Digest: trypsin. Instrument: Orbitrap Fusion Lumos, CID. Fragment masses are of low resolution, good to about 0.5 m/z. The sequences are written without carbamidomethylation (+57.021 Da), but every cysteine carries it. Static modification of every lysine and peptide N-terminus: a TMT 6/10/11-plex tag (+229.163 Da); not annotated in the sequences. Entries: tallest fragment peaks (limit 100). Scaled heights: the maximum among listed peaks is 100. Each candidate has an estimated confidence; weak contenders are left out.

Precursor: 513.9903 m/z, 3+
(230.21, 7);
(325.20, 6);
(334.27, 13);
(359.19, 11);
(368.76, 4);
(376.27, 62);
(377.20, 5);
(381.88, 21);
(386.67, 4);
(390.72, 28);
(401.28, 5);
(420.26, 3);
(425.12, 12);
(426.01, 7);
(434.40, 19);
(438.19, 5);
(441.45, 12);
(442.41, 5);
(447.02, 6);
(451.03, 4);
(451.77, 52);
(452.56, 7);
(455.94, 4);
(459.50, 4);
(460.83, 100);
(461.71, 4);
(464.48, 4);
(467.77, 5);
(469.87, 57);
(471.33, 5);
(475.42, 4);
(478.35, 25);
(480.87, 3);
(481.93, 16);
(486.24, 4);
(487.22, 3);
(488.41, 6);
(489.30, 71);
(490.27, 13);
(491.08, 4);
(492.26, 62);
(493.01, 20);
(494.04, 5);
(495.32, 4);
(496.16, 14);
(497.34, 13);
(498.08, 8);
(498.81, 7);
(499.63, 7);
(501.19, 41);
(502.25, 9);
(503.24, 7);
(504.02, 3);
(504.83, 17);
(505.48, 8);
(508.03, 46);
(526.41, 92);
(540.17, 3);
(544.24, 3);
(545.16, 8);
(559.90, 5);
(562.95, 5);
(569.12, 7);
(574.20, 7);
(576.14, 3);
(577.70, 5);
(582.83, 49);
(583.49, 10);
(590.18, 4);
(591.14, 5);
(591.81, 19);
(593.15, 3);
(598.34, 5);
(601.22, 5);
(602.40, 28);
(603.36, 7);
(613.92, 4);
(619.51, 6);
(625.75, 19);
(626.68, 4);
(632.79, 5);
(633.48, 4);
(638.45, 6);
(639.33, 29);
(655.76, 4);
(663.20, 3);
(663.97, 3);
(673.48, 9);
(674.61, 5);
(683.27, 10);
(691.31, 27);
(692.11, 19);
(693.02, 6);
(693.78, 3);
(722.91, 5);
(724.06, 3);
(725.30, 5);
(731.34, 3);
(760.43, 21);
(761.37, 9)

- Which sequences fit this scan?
  AHQTISALIK
P(correct): 99%

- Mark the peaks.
  376.27 y1, 489.30 y2, 602.40 y3, 673.48 y4, 760.43 y5, 438.19 b2, 334.27 b4^2, 390.72 b5^2, 434.40 b6^2, 469.87 b7^2, 526.41 b8^2, 582.83 b9^2, 359.19 y1-NH3, 381.88 b5-H2O^2, 460.83 b7-H2O^2, 508.03 parent-H2O^3, 377.20 y1 iso1, 490.27 y2 iso1, 603.36 y3 iso1, 761.37 y5 iso1

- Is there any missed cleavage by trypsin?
  No missed sites.

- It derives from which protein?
  Vacuolar protein sorting-associated protein 35 (Vps35, A0A8I6AI89), residues 564 to 573.